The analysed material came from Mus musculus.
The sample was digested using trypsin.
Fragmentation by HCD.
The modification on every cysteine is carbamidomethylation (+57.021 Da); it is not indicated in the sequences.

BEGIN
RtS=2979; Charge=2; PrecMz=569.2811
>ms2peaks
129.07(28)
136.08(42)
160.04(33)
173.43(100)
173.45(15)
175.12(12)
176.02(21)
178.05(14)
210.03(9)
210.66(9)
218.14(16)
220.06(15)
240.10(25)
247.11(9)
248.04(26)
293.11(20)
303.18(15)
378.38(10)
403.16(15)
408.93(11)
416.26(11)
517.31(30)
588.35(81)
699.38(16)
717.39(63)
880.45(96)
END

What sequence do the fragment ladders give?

Precursor at m/z 569.2811 and 2+, hence neutral mass 1136.548 Da.

y ladder, starting at 19.018 for water plus a proton, read from the C-terminus:
y1 175.12: +156.10 = R
y2 303.18: +128.06 = Q
y3 416.26: +113.08 = L/I
y4 517.31: +101.05 = T
y5 588.35: +71.04 = A
y6 717.39: +129.04 = E
y7 880.45: +163.06 = Y
Going from the last y ion to the whole peptide (MH+): 257.10 = a gap (could be A + W, or E + Q, in either order)

That gives (257.10 Da)YEATLQR; these steps do not settle the rest. Read L as L or I.

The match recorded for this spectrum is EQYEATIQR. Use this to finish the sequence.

257.10 = EQ (calculated 257.101)
The peptide's calculated mass is 1136.546 Da.

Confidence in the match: confident
Identified fragments:
- y7, 880.45
- y5, 588.35
- y6, 717.39
- imm(Y), 136.08
- y4, 517.31
- b2-18, 240.10
- YE internal, 293.11
- y6-18, 699.38
- y2, 303.18
- b3-18, 403.16
- y1, 175.12
- y3, 416.26